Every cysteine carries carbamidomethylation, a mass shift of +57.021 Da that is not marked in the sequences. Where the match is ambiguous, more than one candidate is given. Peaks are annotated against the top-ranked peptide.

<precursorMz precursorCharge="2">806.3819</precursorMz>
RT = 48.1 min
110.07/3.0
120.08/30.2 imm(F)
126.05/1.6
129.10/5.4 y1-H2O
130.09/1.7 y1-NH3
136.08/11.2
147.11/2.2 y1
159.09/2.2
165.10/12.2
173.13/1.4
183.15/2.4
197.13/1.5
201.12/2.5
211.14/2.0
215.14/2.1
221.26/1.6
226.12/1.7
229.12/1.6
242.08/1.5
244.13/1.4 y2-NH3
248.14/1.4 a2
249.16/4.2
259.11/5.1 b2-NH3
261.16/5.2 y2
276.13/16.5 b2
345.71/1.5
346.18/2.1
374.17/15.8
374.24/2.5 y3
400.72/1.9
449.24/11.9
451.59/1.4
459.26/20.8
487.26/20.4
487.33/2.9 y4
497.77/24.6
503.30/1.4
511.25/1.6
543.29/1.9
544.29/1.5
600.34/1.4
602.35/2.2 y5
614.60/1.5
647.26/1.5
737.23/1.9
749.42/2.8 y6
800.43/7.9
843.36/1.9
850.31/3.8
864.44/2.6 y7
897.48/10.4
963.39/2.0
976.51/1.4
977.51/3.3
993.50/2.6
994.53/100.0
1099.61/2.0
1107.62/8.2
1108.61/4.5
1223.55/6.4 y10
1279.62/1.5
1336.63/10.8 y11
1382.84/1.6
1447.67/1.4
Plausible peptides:
  FQLDDEDFDLLNK (0.99)
Modifications: none
Chemical formula: C72H106N16O26
Matched intensity: 24%
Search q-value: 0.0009
Protein match: Fatty acid synthase subunit beta (FAS1, P07149)
Residues: 1450-1462
Observed mass: 1610.749 Da
Stretches of unproven order: F1-Q2, D4-E6

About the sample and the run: Derived from Saccharomyces cerevisiae. Experimental condition: material: affinity-purified protein complexes from cell lysate; medium: YPD rich medium; time: grown to OD600 1.0; extract: anti-FLAG or IgG bead affinity purification, on-bead trypsin digest. Digestion of the proteins employed trypsin. Instrument: Q Exactive HF (fragmentation by HCD).